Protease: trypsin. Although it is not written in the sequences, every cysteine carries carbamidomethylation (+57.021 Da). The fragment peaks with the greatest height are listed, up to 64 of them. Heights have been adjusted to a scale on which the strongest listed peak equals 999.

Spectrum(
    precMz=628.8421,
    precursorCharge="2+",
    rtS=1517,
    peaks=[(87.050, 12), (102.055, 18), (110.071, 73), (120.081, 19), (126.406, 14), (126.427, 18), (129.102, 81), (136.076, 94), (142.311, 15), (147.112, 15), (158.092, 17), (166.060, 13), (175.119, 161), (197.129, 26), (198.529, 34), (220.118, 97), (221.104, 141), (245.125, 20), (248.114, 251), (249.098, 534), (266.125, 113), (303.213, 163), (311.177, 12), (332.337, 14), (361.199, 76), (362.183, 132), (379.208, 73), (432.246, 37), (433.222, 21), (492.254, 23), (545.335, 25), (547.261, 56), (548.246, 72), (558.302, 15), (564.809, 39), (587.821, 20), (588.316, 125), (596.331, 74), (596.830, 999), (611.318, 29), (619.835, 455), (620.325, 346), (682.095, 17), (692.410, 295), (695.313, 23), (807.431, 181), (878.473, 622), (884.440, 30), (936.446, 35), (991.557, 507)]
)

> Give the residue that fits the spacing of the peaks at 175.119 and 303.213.
The distance between the peaks is 128.094, which fits the residue mass of lysine (K), 128.095.

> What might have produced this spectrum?
1. QHIADFLEKR (prob. 0.99)

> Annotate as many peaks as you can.
102.06: imm. E
110.07: imm. H
120.08: imm. F
158.09: y1-17
175.12: y1
248.11: b2-18
249.10: b2-17
266.13: b2
303.21: y2
361.20: b3-18
362.18: b3-17
379.21: b3
433.22: b4-17
545.34: y4
547.26: b5-18
548.25: b5-17
564.81: y9(2+)
619.84: parent-18(2+)
620.33: parent-17(2+)
692.41: y5
695.31: b6-17
807.43: y6
878.47: y7
936.45: b8-18
991.56: y8

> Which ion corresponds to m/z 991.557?
m/z 991.557 corresponds to y8, i.e. the last 8 residues (IADFLEKR), charge 1+.

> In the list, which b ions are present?
b2 and b3.

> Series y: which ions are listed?
y1, y2, y4, y5, y6, y7, y8 and y9.

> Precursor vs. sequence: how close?
Calculation gives m/z 628.8409, hence an error of +1.9 ppm.